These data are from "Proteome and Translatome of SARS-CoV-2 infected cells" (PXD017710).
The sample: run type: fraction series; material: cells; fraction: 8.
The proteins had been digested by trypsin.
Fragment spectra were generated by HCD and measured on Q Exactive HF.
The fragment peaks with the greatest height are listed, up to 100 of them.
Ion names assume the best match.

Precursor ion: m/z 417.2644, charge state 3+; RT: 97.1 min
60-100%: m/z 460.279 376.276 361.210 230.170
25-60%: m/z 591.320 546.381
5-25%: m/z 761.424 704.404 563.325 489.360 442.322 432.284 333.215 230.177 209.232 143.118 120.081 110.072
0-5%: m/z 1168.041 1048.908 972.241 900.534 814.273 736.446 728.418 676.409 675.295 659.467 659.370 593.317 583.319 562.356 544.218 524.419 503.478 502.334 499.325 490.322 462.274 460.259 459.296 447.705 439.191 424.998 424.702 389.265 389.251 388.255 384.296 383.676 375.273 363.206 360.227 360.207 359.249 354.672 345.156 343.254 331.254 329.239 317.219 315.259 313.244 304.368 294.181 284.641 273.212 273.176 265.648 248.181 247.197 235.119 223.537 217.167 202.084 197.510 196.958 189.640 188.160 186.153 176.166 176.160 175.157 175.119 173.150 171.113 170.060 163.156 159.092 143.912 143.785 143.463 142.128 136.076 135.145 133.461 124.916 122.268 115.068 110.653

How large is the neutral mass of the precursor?
Mass (neutral) 1248.771 Da, computed as (m/z − 1.00728) × 3.

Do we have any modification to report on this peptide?
Yes. The peptide carries the following: a TMT 6/10/11-plex tag on the N-terminus and a TMT 6/10/11-plex tag on K7.

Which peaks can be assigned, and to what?
376.28  y1+ +K[TMT6plex]
489.36  y2+ +L
546.38  y3+ +G
659.47  y4+ +L
361.21  b1+ +[TMT6plex]-M
460.28  b2+ +V
591.32  b3+ +M
704.40  b4+ +L
761.42  b5+ +G
359.25  y1-NH3+
333.22  a1+
432.28  a2+
563.33  a3+
676.41  a4+
143.12  int(LG-CO)
171.11  int(LG)
230.17  whole tag

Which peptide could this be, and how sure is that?
[TMT6plex]-MVMLGLK[TMT6plex]
Confidence in the match: 0.99

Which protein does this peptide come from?
Valine--tRNA ligase (VARS1, P26640), residues 833 to 839.